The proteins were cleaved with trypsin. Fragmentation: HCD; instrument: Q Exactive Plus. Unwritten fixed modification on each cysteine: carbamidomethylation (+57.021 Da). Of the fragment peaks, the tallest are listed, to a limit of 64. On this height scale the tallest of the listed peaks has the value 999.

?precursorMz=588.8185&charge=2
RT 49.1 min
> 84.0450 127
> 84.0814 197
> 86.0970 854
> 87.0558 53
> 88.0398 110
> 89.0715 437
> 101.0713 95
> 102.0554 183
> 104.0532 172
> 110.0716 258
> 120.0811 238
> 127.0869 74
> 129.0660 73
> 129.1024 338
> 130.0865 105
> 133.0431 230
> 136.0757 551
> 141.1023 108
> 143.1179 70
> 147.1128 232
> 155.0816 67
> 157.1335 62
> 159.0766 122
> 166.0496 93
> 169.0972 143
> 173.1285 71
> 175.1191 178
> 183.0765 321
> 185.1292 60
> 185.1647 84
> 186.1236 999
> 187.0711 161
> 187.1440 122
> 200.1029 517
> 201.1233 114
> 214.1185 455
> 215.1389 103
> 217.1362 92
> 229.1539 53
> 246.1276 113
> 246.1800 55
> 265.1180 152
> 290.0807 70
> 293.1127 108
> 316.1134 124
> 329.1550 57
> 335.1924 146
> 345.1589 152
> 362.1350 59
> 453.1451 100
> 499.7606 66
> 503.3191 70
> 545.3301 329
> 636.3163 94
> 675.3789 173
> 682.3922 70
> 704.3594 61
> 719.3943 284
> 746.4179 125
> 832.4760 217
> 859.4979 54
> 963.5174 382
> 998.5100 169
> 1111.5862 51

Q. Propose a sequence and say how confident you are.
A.
* NVMISETGVVK	99%

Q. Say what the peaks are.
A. 84.0450 is Imm-E-H2O | 84.0814 is Imm-K-NH3 | 86.0970 is Imm-L/I | 87.0558 is a1 | 102.0554 is Imm-E | 104.0532 is Imm-M | 129.1024 is y1-H2O | 130.0865 is y1-NH3 | 147.1128 is y1 | 186.1236 is a2 | 214.1185 is b2 | 229.1539 is y2-NH3 | 246.1800 is y2 | 345.1589 is b3 | 503.3191 is y5 | 719.3943 is y7 | 832.4760 is y8 | 963.5174 is y9